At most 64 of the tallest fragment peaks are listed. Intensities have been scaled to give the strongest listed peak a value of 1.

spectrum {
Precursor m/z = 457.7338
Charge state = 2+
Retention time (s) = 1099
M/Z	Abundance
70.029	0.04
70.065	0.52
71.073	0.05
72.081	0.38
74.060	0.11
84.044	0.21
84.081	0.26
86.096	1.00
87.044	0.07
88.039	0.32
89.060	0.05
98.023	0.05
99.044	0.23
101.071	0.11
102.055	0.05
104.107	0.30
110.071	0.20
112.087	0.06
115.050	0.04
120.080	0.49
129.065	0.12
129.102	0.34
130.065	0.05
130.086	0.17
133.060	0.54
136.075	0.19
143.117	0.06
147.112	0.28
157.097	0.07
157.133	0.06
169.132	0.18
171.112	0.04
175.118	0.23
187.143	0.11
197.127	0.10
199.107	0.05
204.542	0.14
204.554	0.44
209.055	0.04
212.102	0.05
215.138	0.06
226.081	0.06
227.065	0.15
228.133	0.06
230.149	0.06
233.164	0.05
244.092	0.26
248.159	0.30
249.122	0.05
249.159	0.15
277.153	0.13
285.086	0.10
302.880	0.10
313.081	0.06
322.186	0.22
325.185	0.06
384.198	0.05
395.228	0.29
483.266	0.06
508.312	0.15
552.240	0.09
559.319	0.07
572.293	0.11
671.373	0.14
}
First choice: DQYLFTK (confidence 99%)
PTMs: none
Monoisotopic mass: 913.4545 Da
Share of listed intensity explained: 46%
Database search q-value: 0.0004
From protein: Mitochondrial inner membrane m-AAA protease component paraplegin (Spg7, Q3ULF4)
Position in protein: 613-619
Organism: Mus musculus
Observed mass: 913.453 Da
Order taken from the database: D1-Q2
Ions assigned:
m/z 74.06: immonium T
m/z 84.04: immonium Q-NH3
m/z 84.08: immonium K-NH3
m/z 86.10: immonium L/I
m/z 88.04: a1
m/z 101.07: immonium Q
m/z 120.08: immonium F
m/z 129.10: y1-H2O
m/z 130.09: y1-NH3
m/z 136.08: immonium Y
m/z 147.11: y1
m/z 226.08: b2-H2O
m/z 227.07: b2-NH3
m/z 230.15: y2-H2O
m/z 244.09: b2
m/z 248.16: y2
m/z 395.23: y3
m/z 508.31: y4
m/z 671.37: y5

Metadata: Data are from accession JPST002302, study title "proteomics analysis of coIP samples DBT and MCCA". The sample is from Mus musculus. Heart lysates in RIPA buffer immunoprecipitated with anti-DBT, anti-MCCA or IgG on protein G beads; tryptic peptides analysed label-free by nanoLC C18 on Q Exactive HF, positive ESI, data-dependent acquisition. Experimental condition: treatment: anti-DBT antibody pull-down. Digestion enzyme: trypsin. Fragmentation = HCD.